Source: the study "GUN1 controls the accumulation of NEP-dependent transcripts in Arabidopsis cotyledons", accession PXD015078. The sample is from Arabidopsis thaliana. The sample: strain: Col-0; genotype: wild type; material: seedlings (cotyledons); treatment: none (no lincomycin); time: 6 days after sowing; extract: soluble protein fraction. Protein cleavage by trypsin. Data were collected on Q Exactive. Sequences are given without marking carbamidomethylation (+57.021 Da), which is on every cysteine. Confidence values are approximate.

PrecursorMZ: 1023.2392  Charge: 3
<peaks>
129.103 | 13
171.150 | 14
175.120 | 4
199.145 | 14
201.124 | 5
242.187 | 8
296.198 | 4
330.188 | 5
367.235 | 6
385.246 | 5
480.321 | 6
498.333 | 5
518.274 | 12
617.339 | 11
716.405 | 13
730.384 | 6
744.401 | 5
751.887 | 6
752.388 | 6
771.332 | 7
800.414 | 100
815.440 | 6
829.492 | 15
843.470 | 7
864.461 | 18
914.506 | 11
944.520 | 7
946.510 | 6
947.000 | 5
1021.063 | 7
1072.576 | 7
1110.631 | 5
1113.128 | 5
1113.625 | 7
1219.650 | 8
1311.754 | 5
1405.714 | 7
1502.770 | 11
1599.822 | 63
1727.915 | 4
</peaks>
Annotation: 175.120 [y1], 518.274 [y5], 617.339 [y6], 716.405 [y7], 829.492 [y8], 944.520 [y9], 1072.576 [y11], 1219.650 [y12], 1405.714 [y14], 1502.770 [y15], 751.887 [y15(2+)], 1599.822 [y16], 800.414 [y16(2+)], 1727.915 [y17], 864.461 [y17(2+)], 1021.063 [y20(2+)], 1113.128 [y22(2+)], 199.145 [b2], 330.188 [b3], 730.384 [b7], 843.470 [b8], 914.506 [b9], 1110.631 [b11-H2O], 171.150 [a2], 201.124 [TV internal], 242.187 [LK internal], 385.246 [ALTV internal], 752.388 [y15(2+) M+1], 1113.625 [y22(2+) M+1]
Best candidate: VVMATDLLALTVLKPPGEFGADIVVGSAQR (confidence 99%)
Formula: C138H231N35O41S
Calculated monoisotopic mass: 3066.6787 Da
Precursor mass error: +5.5 ppm
Intensity explained: 85%
Backbone bonds with an ion: 18 of 29
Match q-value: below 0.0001
Neutral mass: 3066.696 Da
Order not fixed by the main ion series: A4-L7, T11-L13, G17-E18, G20-A21, G26-Q29